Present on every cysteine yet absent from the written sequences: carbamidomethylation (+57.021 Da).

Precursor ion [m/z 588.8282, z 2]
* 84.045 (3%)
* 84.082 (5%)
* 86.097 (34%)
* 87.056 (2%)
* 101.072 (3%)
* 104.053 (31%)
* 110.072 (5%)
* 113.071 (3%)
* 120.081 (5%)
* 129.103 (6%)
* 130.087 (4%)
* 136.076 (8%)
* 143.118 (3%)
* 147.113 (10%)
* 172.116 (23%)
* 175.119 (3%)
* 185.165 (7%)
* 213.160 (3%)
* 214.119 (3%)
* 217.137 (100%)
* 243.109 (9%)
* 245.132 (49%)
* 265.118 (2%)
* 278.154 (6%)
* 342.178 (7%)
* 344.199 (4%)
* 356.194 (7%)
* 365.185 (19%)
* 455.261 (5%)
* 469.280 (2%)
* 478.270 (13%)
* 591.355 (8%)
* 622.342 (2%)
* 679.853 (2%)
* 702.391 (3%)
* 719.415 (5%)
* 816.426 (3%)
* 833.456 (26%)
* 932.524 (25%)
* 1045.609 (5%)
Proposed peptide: MLVNQILSMK (99%)
Formula: C51H93N13O14S2
Monoisotopic mass: 1175.6406 Da
Precursor error: +1.0 ppm
Intensity explained: 88%
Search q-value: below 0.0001
Taxon: Paracoccus denitrificans
Precursor neutral mass: 1175.642 Da
Residues the ladder does not order: none
Peak annotations:
* 84.045 = imm(Q-NH3)
* 84.082 = imm(K-NH3)
* 86.097 = imm(L/I)
* 87.056 = imm(N)
* 101.072 = imm(Q)
* 104.053 = imm(M)
* 129.103 = y1-H2O
* 130.087 = y1-NH3
* 147.113 = y1
* 185.165 = LV-CO internal
* 213.160 = LV internal
* 214.119 = VN internal
* 217.137 = a2
* 243.109 = NQ internal
* 245.132 = b2
* 278.154 = y2
* 342.178 = VNQ internal
* 344.199 = b3
* 356.194 = NQI internal
* 365.185 = y3
* 455.261 = LVNQ internal
* 469.280 = NQIL internal
* 478.270 = y4
* 591.355 = y5
* 702.391 = y6-NH3
* 719.415 = y6
* 816.426 = y7-NH3
* 833.456 = y7
* 932.524 = y8
* 1045.609 = y9

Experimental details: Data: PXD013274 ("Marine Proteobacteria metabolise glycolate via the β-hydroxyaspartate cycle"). Sample origin: Paracoccus denitrificans PD1222. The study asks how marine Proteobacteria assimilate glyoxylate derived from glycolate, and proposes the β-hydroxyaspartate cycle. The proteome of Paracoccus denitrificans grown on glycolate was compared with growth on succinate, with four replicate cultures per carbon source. Sample details: strain: PD1222; material: cells; time: mid-exponential phase; extract: SDS lysate, tryptic peptides (SP3). Cleavage enzyme: trypsin. The experiment used Q Exactive as its mass spectrometer.